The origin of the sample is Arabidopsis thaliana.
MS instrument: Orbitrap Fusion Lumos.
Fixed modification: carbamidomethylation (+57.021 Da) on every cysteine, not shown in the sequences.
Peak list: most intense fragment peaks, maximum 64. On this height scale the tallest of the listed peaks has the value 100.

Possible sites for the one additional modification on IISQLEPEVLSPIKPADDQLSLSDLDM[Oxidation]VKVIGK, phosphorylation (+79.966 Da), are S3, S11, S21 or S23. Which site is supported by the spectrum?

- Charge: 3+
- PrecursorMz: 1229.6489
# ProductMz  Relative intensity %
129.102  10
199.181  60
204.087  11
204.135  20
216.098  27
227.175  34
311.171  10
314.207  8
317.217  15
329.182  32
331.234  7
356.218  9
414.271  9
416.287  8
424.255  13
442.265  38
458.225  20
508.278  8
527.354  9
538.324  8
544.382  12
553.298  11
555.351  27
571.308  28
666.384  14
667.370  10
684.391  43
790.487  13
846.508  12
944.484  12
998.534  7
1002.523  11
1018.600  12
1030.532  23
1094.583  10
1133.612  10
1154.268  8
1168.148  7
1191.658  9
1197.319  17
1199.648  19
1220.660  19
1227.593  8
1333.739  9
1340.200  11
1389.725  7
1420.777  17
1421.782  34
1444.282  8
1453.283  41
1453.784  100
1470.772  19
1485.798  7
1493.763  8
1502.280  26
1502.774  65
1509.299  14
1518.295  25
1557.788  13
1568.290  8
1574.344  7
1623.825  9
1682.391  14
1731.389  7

So it is S11: IISQLEPEVLS[Phospho]PIKPADDQLSLSDLDM[Oxidation]VKVIGK. Supporting ion data: b4 at 442.265, b5 at 555.351 and b6 at 684.391. Fit: S11, not S3. Compatible with y19++ at 1030.532, y22++ at 1199.648 and y13 at 1420.777: S11. Not compatible: S21. Supporting ion data: y19++ at 1030.532, y22++ at 1199.648 and y11 at 1220.660. Fit: S11, not S23.

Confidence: 99%
Fragment matches: y1-H2O 129.102, a2 199.181, y2 204.135, internal-SQ 216.098, b2 227.175, internal-ISQ-H2O 311.171, b3 314.207, y3 317.217, internal-ISQ 329.182, a4 414.271, y4 416.287, b4-H2O 424.255, b4 442.265, internal-SQLE 458.225, y5-NH3 527.354, b5-NH3 538.324, y5 544.382, b5 555.351, b6-H2O 666.384, y12++ 667.370, b6 684.391, y7 790.487, y19-CH4SO++ 998.534, y9 1018.600, y19++ 1030.532, y20++ 1094.583, y10 1133.612, y31+++ 1154.268, b11-H3PO4 1191.658, y22++ 1199.648, y11 1220.660, y12 1333.739, y13 1420.777, y27-H3PO4++ 1453.283, y27-H3PO4++ M+1 1453.784, y27-NH3++ 1493.763, y27++ 1502.280, y27++ M+1 1502.774, y28-H2O++ 1557.788, y29-H3PO4++ 1574.344